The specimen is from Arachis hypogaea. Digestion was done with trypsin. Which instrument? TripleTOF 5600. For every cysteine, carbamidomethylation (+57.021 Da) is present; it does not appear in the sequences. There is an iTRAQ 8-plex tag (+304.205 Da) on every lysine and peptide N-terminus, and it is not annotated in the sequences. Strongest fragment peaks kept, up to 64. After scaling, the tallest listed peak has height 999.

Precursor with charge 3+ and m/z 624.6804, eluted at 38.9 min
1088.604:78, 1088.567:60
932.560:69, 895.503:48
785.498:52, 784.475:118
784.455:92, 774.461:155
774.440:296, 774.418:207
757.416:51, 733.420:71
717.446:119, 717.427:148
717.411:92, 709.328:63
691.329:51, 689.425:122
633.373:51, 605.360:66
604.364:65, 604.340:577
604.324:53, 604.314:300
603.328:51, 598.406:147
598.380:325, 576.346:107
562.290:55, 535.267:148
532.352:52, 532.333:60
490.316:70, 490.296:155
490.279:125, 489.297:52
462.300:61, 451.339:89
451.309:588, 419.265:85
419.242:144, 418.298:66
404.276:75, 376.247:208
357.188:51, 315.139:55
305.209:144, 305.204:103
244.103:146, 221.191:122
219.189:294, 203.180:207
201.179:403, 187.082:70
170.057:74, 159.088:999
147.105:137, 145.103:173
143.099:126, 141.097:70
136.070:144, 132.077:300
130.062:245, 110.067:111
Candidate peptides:
- ANNIGWQWFK (confidence 99%)
Modified residues: only the fixed ones | Chemical formula: C75[13C]14H130N22[15N]2O20 | Monoisotopic mass: 1871.0304 Da | Precursor error: -5.9 ppm | Share of listed intensity explained: 24% | Cleavages seen: 7 of 9 | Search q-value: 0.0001 | From protein: CAF17 C-terminal domain-containing protein (Ahy_B05g079077, A0A444Z8X5) | Organism: Arachis hypogaea
Annotation: {"598.380": "y2", "784.475": "y3", "376.247": "b1", "490.296": "b2", "604.340": "b3", "717.427": "b4", "774.440": "b5", "1088.567": "b7", "895.503": "y4-NH3", "757.416": "b5-NH3", "462.300": "a2", "576.346": "a3", "689.425": "a4"}